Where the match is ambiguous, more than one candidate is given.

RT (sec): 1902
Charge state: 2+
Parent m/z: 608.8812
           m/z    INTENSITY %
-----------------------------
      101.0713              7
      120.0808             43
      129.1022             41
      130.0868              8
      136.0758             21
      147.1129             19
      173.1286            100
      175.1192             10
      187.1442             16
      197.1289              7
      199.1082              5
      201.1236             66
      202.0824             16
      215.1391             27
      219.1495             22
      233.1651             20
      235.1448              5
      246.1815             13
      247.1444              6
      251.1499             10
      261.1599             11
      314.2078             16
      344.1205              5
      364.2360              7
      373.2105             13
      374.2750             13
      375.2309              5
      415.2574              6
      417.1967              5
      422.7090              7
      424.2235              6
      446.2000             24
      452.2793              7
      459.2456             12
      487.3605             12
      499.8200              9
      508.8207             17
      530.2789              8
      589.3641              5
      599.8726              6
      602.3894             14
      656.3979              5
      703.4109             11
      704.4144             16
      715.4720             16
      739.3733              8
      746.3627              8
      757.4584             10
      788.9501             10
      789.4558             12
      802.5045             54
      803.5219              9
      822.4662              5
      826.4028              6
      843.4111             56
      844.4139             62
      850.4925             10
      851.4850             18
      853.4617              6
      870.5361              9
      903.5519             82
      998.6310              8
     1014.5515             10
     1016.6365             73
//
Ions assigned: [(147.11, "y1 +K"), (246.18, "y2 +V"), (374.28, "y3 +K"), (487.36, "y4 +I"), (602.39, "y5 +D"), (715.47, "y6 +L"), (802.50, "y7 +S"), (903.55, "y8 +T"), (452.28, "y8^2+"), (1016.64, "y9 +L"), (508.82, "y9^2+"), (201.12, "b2 +SI"), (314.21, "b3 +L"), (415.26, "b4 +T"), (129.10, "y1-H2O"), (130.09, "y1-NH3"), (998.63, "y9-H2O"), (499.82, "y9-H2O^2+"), (173.13, "a2"), (599.87, "prec-H2O^2+"), (187.14, "int(LT-CO)"), (197.13, "int(LT-H2O)"), (215.14, "int(LT)"), (417.20, "int(TSLD)")]
Hits:
  SILTSLDIKVK: high
Molecular formula: C55H101N13O17; Calculated mass: 1215.7438 Da; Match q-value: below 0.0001; Source protein: Phenylalanine--tRNA ligase beta subunit (pheT, F0R9Z1); Residues: 441-451; Organism: Cellulophaga lytica; Measured neutral mass: 1215.748 Da; Order taken from the database: S1-I2
Another precursor seems to contribute: LFYVDNNIPTADFHR/3 at m/z 607.97, with y1 175.12, b2 261.16, b3 424.22, y3 459.25, y6 746.36, y7 843.41

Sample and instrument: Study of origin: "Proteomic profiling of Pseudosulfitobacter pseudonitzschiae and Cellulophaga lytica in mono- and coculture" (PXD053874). The study's record names Cellulophaga lytica and Pseudosulfitobacter pseudonitzschiae. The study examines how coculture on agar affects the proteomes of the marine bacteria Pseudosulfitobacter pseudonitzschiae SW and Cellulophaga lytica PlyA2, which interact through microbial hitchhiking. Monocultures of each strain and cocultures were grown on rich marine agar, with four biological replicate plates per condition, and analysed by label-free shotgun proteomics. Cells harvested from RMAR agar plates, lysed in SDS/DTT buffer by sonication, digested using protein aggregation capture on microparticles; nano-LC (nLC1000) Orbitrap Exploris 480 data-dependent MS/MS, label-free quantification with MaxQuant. Recorded for this sample: material: cells from agar colonies; medium: RMAR agar (1.2% agar). Protease: trypsin. Data were collected with HCD fragmentation on Orbitrap Exploris 480.